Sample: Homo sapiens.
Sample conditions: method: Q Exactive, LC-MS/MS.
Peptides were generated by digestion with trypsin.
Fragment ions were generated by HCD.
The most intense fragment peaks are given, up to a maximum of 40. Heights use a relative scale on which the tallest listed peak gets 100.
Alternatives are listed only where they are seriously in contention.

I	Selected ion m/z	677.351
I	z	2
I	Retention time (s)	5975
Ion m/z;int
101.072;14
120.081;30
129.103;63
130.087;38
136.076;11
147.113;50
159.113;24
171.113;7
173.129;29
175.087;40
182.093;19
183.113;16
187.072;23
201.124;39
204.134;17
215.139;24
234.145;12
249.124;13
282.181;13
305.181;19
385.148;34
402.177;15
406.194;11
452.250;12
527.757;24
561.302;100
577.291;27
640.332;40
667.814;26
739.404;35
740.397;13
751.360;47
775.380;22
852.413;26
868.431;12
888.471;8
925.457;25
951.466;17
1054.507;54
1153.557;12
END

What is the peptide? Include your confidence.
- LSVQ[Deamidated]GEVSTFTGK (confident)

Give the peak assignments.
120.081 (F immonium), 129.103 (y1-H2O), 130.087 (y1-NH3), 147.113 (y1), 173.129 (a2), 183.113 (b2-H2O), 187.072 (Q[Deamidated]G internal), 201.124 (b2), 204.134 (y2), 249.124 (TF internal), 282.181 (b3-H2O), 305.181 (y3), 452.250 (y4), 527.757 (y10^2), 577.291 (y11^2), 640.332 (y6), 739.404 (y7), 868.431 (y8), 925.457 (y9), 1054.507 (y10), 1153.557 (y11)